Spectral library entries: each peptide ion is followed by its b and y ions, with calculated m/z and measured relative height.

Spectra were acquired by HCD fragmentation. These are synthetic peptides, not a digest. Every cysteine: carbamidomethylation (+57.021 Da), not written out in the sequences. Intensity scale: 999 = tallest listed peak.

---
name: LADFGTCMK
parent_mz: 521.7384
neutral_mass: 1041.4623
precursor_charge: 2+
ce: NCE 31
mz_values: [929.386, 896.364, 858.348, 743.321, 605.293, 596.253, 539.232, 504.245, 438.184, 372.164, 300.155, 278.153, 185.128, 147.113]
intensity_values: [569, 6, 999, 481, 10, 537, 93, 19, 241, 10, 426, 95, 695, 339]
assignment: ["y(8)", "b(8)", "y(7)", "y(6)", "b(6)", "y(5)", "y(4)", "b(5)", "y(3)", "y(6)^2", "b(3)", "y(2)", "b(2)", "y(1)"]

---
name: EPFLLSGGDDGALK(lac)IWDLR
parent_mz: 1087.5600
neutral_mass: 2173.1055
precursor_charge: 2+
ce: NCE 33
mz_values: [1948.017, 1800.949, 1687.865, 1574.781, 1487.749, 1430.727, 1373.706, 1258.679, 1143.652, 1086.631, 1015.594, 902.509, 702.393, 600.339, 589.309, 487.255, 403.230, 374.171, 288.203, 227.103, 175.119]
intensity_values: [26, 58, 397, 955, 507, 202, 99, 252, 532, 55, 159, 198, 228, 152, 230, 253, 124, 150, 999, 71, 238]
assignment: ["y(17)", "y(16)", "y(15)", "y(14)", "y(13)", "y(12)", "y(11)", "y(10)", "y(9)", "y(8)", "y(7)", "y(6)", "y(5)", "b(5)", "y(4)", "b(4)", "y(3)", "b(3)", "y(2)", "b(2)", "y(1)"]

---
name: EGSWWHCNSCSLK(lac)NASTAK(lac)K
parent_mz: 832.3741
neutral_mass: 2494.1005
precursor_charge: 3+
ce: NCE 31
mz_values: [1818.732, 1191.658, 1104.626, 1018.470, 991.542, 945.388, 925.430, 791.426, 677.383, 606.346, 596.333, 519.314, 496.275, 460.183, 418.266, 347.229, 260.160, 147.113]
intensity_values: [9, 92, 61, 17, 265, 5, 35, 999, 153, 400, 32, 87, 22, 73, 71, 108, 48, 231]
assignment: ["b(14)", "y(10)", "y(9)", "y(16)^2", "y(8)", "b(15)^2", "y(15)^2", "y(7)", "y(6)", "y(5)", "y(10)^2", "y(4)", "y(8)^2", "b(4)", "y(3)", "y(2)", "y(4)^2", "y(1)"]

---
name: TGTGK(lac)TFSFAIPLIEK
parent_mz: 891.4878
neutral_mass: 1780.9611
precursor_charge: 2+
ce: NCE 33
mz_values: [1265.714, 1183.599, 1017.598, 930.566, 783.497, 712.460, 599.376, 517.262, 389.239, 276.155, 159.076, 147.113]
intensity_values: [119, 234, 70, 41, 66, 44, 999, 79, 172, 200, 71, 188]
assignment: ["y(11)", "b(11)", "y(9)", "y(8)", "y(7)", "y(6)", "y(5)", "b(5)", "y(3)", "y(2)", "b(2)", "y(1)"]

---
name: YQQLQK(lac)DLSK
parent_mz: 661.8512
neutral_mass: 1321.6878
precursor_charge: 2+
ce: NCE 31
mz_values: [1031.573, 903.515, 790.430, 662.372, 588.798, 533.272, 516.290, 462.256, 431.227, 420.188, 347.229, 292.129, 234.145, 147.113]
intensity_values: [46, 59, 44, 999, 2, 21, 4, 33, 9, 35, 28, 65, 54, 44]
assignment: ["y(8)", "y(7)", "y(6)", "y(5)", "b(9)^2", "b(4)", "y(8)^2", "y(4)", "b(6)^2", "b(3)", "y(3)", "b(2)", "y(2)", "y(1)"]

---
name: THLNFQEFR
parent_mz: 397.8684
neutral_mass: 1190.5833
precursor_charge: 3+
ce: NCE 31
mz_values: [870.410, 741.368, 726.357, 613.309, 579.289, 466.241, 451.230, 363.682, 352.198, 322.187, 307.158, 290.148, 239.114, 233.624, 226.119, 175.119]
intensity_values: [3, 9, 5, 99, 184, 394, 576, 18, 245, 999, 70, 13, 372, 31, 8, 437]
assignment: ["b(7)", "b(6)", "y(5)", "b(5)", "y(4)", "b(4)", "y(3)", "y(5)^2", "b(3)", "y(2)", "b(5)^2", "y(4)^2", "b(2)", "b(4)^2", "y(3)^2", "y(1)"]

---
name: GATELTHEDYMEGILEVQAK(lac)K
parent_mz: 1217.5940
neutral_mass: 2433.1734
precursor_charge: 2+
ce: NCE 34
mz_values: [1888.863, 1789.795, 1724.841, 1660.752, 1595.799, 1547.668, 1480.772, 1434.584, 1377.563, 1317.708, 1248.520, 1186.668, 1117.480, 1057.625, 954.416, 931.454, 887.520, 839.389, 774.436, 774.338, 717.796, 710.347, 645.393, 546.325, 472.240, 418.266, 359.156, 347.229, 230.114, 147.113]
intensity_values: [118, 148, 142, 92, 79, 419, 111, 523, 334, 95, 238, 90, 328, 291, 385, 138, 311, 243, 245, 67, 233, 201, 335, 457, 103, 652, 141, 999, 72, 195]
assignment: ["b(17)", "b(16)", "y(14)", "b(15)", "y(13)", "b(14)", "y(12)", "b(13)", "b(12)", "y(11)", "b(11)", "y(10)", "b(10)", "y(9)", "b(9)", "y(15)^2", "y(7)", "b(8)", "y(6)", "b(14)^2", "b(13)^2", "b(7)", "y(5)", "y(4)", "b(5)", "y(3)", "b(4)", "y(2)", "b(3)", "y(1)"]

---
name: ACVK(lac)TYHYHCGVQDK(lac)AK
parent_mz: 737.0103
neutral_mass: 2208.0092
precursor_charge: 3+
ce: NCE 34
mz_values: [817.441, 795.371, 661.352, 533.293, 418.266, 218.150, 147.113]
intensity_values: [999, 528, 800, 526, 953, 483, 752]
assignment: ["y(7)", "b(6)", "y(5)", "y(4)", "y(3)", "y(2)", "y(1)"]

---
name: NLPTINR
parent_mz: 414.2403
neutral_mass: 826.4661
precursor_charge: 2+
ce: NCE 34
mz_values: [600.346, 503.294, 426.235, 402.246, 325.187, 300.677, 289.162, 228.134, 175.119]
intensity_values: [999, 357, 20, 143, 13, 159, 41, 66, 173]
assignment: ["y(5)", "y(4)", "b(4)", "y(3)", "b(3)", "y(5)^2", "y(2)", "b(2)", "y(1)"]

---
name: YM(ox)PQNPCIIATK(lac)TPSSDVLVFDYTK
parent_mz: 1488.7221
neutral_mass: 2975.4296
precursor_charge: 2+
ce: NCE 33
mz_values: [1843.932, 1772.895, 1471.731, 1370.684, 885.472, 772.388, 673.319, 650.260, 526.251, 411.224, 311.106, 248.160]
intensity_values: [204, 202, 589, 999, 344, 542, 957, 210, 223, 213, 514, 163]
assignment: ["y(16)", "y(15)", "y(13)", "y(12)", "y(7)", "y(6)", "y(5)", "b(5)", "y(4)", "y(3)", "b(2)", "y(2)"]

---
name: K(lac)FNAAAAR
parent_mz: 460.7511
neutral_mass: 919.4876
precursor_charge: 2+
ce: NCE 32
mz_values: [720.379, 573.310, 533.272, 462.235, 459.267, 388.230, 348.192, 317.193, 246.156, 175.119]
intensity_values: [390, 999, 28, 107, 209, 155, 123, 89, 49, 217]
assignment: ["y(7)", "y(6)", "b(4)", "b(3)", "y(5)", "y(4)", "b(2)", "y(3)", "y(2)", "y(1)"]

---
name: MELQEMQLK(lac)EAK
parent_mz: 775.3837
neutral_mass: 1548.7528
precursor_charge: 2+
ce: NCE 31
mz_values: [1418.720, 1332.617, 1289.677, 1203.575, 1176.593, 1048.534, 1003.459, 919.492, 890.375, 788.451, 762.316, 660.393, 645.342, 631.276, 602.291, 588.800, 547.309, 502.233, 460.250, 394.729, 374.174, 347.193, 261.090, 218.150, 147.113]
intensity_values: [17, 4, 115, 3, 241, 380, 11, 297, 16, 169, 24, 170, 15, 108, 9, 20, 226, 72, 8, 2, 154, 142, 999, 158, 108]
assignment: ["y(11)", "b(10)", "y(10)", "b(9)", "y(9)", "y(8)", "b(8)", "y(7)", "b(7)", "y(6)", "b(6)", "y(5)", "y(10)^2", "b(5)", "b(9)^2", "y(9)^2", "y(4)", "b(4)", "y(7)^2", "y(6)^2", "b(3)", "y(3)", "b(2)", "y(2)", "y(1)"]

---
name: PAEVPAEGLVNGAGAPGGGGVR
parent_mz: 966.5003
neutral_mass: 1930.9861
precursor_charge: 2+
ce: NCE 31
mz_values: [1834.941, 1634.861, 1535.792, 1438.740, 1367.703, 1238.660, 1181.639, 1077.557, 1068.554, 969.486, 864.446, 855.443, 817.934, 798.422, 768.400, 751.362, 727.385, 694.341, 684.355, 670.363, 599.326, 565.298, 502.273, 445.252, 397.208, 388.230, 298.140, 175.119, 169.097]
intensity_values: [3, 61, 531, 34, 37, 179, 19, 13, 179, 338, 260, 134, 51, 57, 137, 111, 97, 215, 23, 33, 273, 168, 5, 35, 371, 49, 923, 999, 295]
assignment: ["y(21)", "y(19)", "y(18)", "y(17)", "y(16)", "y(15)", "y(14)", "b(11)", "y(13)", "y(12)", "b(9)", "y(11)", "y(19)^2", "y(10)", "y(18)^2", "b(8)", "y(9)", "b(7)", "y(16)^2", "y(8)", "y(7)", "b(6)", "y(6)", "y(5)", "b(4)", "y(4)", "b(3)", "y(1)", "b(2)"]